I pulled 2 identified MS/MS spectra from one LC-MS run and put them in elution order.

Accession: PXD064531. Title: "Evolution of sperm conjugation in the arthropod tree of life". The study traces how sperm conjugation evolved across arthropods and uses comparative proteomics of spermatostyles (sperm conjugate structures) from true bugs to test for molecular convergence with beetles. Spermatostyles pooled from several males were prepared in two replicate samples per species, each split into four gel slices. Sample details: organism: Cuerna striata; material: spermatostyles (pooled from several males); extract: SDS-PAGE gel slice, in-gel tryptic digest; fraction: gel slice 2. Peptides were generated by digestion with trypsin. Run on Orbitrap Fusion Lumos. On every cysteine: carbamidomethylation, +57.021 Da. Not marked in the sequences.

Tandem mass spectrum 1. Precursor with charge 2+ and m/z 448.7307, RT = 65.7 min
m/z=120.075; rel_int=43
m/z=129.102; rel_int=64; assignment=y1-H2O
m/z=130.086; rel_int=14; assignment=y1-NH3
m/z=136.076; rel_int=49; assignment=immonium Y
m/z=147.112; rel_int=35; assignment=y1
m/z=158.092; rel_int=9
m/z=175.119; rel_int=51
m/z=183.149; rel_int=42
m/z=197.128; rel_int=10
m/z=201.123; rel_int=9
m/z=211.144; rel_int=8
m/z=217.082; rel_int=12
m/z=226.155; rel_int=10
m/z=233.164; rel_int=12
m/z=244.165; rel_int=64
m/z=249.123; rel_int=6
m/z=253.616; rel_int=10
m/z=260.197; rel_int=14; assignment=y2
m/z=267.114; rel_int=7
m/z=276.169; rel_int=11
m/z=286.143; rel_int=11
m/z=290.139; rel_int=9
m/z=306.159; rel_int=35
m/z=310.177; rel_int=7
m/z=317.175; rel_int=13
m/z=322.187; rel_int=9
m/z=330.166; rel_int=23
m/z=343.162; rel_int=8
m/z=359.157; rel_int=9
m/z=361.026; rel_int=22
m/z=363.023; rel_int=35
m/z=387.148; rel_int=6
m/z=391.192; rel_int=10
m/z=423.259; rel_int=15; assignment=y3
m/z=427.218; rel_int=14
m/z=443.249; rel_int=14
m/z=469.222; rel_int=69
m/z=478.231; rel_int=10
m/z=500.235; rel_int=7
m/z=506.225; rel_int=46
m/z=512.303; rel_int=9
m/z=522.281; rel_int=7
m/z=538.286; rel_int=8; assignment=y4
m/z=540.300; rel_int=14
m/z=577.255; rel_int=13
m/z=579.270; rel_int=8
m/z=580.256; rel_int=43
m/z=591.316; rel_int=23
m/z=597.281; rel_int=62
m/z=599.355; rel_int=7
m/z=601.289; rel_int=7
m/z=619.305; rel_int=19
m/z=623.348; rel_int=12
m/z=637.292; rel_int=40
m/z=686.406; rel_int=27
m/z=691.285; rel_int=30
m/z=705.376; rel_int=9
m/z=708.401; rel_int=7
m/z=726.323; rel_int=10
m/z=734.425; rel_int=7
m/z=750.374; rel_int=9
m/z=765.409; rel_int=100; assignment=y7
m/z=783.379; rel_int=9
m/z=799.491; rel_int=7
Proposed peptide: MGGLDYLK, probable, 95%
Mass error: -0.5 ppm | Share of listed intensity explained: 22% | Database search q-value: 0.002
Further peaks fit a co-eluting peptide: FKDDLEQYMR, 3+, precursor 448.88. Ions: y1 175.119, b2 276.169, y2 306.159, y3 469.222, b4 506.225, y4 597.281, b5 619.305, y5 726.323

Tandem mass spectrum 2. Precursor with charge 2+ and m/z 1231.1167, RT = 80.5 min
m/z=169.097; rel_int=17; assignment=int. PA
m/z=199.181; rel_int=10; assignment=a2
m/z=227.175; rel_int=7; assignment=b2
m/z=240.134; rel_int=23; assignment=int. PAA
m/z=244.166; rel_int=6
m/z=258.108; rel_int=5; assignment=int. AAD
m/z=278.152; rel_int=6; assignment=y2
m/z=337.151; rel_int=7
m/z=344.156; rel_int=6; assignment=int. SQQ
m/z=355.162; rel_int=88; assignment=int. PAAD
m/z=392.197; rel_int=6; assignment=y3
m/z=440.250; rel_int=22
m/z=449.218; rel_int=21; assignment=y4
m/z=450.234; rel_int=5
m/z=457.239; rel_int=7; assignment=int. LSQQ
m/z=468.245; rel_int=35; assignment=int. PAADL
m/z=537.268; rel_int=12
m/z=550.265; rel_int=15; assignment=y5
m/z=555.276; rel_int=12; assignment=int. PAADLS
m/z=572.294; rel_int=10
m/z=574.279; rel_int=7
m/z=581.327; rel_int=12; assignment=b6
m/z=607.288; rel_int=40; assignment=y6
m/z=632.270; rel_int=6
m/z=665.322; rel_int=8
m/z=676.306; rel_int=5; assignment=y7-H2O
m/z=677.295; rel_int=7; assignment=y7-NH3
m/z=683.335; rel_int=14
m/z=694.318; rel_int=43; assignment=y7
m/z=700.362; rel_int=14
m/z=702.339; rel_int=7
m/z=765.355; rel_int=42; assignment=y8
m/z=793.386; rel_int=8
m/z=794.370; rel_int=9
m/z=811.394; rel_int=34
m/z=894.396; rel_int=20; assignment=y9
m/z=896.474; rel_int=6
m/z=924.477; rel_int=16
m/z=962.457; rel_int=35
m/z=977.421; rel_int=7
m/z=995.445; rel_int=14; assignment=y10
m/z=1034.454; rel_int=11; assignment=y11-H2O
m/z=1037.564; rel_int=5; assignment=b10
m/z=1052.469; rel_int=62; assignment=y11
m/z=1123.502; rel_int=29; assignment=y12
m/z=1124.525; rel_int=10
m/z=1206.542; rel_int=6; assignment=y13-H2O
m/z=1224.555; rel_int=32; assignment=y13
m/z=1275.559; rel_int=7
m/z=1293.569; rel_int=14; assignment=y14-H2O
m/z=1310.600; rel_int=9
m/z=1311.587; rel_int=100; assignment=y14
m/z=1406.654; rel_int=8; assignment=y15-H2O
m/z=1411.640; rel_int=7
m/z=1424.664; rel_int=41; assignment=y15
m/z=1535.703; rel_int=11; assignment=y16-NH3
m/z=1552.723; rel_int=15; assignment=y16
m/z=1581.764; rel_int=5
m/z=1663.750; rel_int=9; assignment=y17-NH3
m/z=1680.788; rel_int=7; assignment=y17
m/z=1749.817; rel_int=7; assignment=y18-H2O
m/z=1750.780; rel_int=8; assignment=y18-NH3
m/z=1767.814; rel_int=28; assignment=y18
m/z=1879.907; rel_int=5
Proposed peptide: IIPAADLSQQISTAGTEASGTGNMK, confident, 99%
Mass error: +0.9 ppm | Share of listed intensity explained: 75% | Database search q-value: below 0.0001